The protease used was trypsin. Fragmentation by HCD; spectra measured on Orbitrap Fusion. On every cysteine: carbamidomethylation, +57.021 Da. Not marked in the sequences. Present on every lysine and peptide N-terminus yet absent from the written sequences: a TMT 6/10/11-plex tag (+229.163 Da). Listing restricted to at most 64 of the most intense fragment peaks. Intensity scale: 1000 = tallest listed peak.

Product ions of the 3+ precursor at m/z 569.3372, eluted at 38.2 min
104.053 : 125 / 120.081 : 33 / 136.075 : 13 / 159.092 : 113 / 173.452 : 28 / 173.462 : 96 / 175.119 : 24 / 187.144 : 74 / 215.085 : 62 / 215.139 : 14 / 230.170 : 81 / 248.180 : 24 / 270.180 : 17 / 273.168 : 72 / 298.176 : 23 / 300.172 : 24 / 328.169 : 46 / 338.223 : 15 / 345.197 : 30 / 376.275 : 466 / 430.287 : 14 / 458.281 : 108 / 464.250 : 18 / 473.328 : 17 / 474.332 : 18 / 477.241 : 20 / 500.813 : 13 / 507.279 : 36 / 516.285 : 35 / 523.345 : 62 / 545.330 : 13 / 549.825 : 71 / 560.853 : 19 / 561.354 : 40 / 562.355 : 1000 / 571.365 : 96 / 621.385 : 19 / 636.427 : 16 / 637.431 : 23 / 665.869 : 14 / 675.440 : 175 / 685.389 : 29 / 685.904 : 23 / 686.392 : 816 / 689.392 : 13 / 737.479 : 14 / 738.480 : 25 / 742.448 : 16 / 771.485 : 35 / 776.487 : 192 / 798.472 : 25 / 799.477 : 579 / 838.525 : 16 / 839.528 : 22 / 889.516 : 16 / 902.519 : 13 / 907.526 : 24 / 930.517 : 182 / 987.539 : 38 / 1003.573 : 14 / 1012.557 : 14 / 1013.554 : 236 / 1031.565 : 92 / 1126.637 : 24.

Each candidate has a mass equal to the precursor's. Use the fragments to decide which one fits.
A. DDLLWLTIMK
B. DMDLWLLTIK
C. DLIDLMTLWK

Select C (DLIDLMTLWK).

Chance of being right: 99%
Peak labels: imm(M) = 104.05, imm(W) = 159.09, TL-CO internal = 187.14, TL internal = 215.14, intact tag = 230.17, y2-NH3²⁺ = 273.17, LW internal = 300.17, y3²⁺ = 338.22, b1 = 345.20, y1 = 376.28, a2 = 430.29, b2 = 458.28, y2-NH3 = 545.33, y2 = 562.36, b3 = 571.37, y3 = 675.44, b4 = 686.39, a5 = 771.49, y4 = 776.49, b5 = 799.48, y5-H2O = 889.52, a6 = 902.52, y5 = 907.53, b6 = 930.52, a7 = 1003.57, b7-H2O = 1013.55, b7 = 1031.57, b8-H2O = 1126.64